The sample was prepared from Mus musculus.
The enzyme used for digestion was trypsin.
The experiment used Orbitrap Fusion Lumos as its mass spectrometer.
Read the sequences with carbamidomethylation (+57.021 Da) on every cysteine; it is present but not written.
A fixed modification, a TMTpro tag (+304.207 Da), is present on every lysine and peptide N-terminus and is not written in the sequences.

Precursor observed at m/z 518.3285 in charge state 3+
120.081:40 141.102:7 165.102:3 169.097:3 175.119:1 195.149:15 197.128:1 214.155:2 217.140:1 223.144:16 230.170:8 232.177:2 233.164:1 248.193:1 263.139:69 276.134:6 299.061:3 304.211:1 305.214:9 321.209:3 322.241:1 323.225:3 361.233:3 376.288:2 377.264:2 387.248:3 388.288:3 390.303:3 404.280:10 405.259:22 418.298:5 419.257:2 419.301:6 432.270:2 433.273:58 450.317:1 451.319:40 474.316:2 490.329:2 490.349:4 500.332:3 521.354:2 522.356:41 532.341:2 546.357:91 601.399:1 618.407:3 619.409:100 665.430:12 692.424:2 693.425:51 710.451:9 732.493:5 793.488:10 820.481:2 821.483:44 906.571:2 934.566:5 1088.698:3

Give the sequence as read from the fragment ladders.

Charge 3+ and m/z 518.3285 put the neutral mass of the precursor at 1551.964 Da.

y series (read from the C-terminus; start 19.018, water plus a proton):
y1 451.319: +432.301 = K(+304.21)
y2 522.356: +71.037 = A
y3 619.409: +97.053 = P
y4 732.493: +113.084 = L/I
Whole peptide (MH+) minus the last y ion: 820.48 = unidentified residues

b ladder, read from the N-terminal end, beginning with a proton (1.007):
b1 433.273: +432.266 = Q with the terminal +304.21
b2 546.357: +113.084 = L/I
b3 693.425: +147.068 = F
b4 821.483: +128.058 = Q
b5 934.566: +113.083 = L/I
From the last b ion to the whole peptide (MH+, less water): 600.39 = unidentified residues

Matched to QLFQLPAK, 1551.963 Da calc. Note that the steps do not separate L from I.

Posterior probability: 0.99
Marked peaks:
mz,ion
120.08,F immonium
141.10,int(PA-CO)
169.10,int(PA)
276.13,int(FQ)
305.21,tag ion
433.27,b1
451.32,y1
522.36,y2
546.36,b2
601.40,y3-H2O
619.41,y3
665.43,a3
693.43,b3
732.49,y4
793.49,a4
821.48,b4
906.57,a5
934.57,b5